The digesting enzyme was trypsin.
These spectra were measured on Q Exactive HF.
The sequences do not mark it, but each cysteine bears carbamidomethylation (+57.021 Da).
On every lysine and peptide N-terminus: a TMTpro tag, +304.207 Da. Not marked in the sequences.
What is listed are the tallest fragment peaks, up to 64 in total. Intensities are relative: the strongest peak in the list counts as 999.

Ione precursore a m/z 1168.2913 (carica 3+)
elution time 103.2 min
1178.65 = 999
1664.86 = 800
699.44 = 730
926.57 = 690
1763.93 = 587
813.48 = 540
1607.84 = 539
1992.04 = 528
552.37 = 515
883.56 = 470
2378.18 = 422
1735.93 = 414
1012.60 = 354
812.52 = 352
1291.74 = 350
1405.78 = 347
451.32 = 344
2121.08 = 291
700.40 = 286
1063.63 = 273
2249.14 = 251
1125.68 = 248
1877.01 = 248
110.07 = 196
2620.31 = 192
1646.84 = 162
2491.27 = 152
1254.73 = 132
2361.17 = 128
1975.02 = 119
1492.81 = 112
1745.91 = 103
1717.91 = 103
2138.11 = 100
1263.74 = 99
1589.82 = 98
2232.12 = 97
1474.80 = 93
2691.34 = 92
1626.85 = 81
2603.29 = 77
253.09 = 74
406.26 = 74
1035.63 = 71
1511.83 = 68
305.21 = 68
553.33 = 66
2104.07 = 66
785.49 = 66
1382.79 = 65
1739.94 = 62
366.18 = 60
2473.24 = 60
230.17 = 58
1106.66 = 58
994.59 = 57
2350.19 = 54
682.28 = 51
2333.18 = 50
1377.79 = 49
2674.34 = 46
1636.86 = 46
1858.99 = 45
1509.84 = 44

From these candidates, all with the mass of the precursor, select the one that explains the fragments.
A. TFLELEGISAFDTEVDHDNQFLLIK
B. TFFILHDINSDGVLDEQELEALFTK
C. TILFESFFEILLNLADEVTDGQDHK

B; TFFILHDINSDGVLDEQELEALFTK. b and y ions with a match: 4 for A, 33 for B and 2 for C.

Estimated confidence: 99%
Peaks accounted for:
- 451.32: y1
- 552.37: y2
- 699.44: y3
- 812.52: y4
- 883.56: y5
- 1012.60: y6
- 1125.68: y7
- 1254.73: y8
- 1382.79: y9
- 1511.83: y10
- 1626.85: y11
- 1739.94: y12
- 406.26: b1
- 553.33: b2
- 700.40: b3
- 813.48: b4
- 926.57: b5
- 1063.63: b6
- 1178.65: b7
- 1291.74: b8
- 1405.78: b9
- 1492.81: b10
- 1607.84: b11
- 1664.86: b12
- 1763.93: b13
- 1877.01: b14
- 1992.04: b15
- 2121.08: b16
- 2249.14: b17
- 2378.18: b18
- 2491.27: b19
- 2620.31: b20
- 2691.34: b21
- 994.59: y6-H2O
- 1474.80: b10-H2O
- 1589.82: b11-H2O
- 1646.84: b12-H2O
- 1745.91: b13-H2O
- 1858.99: b14-H2O
- 1975.02: b15-NH3
- 2104.07: b16-NH3
- 2232.12: b17-NH3
- 2361.17: b18-NH3
- 2473.24: b19-H2O
- 2603.29: b20-NH3
- 2674.34: b21-NH3
- 785.49: a4
- 1035.63: a6
- 1263.74: a8
- 1377.79: a9
- 1636.86: a12
- 1735.93: a13
- 2350.19: a18
- 253.09: int. HD
- 366.18: int. LHD
- 110.07: immonium H
- 305.21: tag ion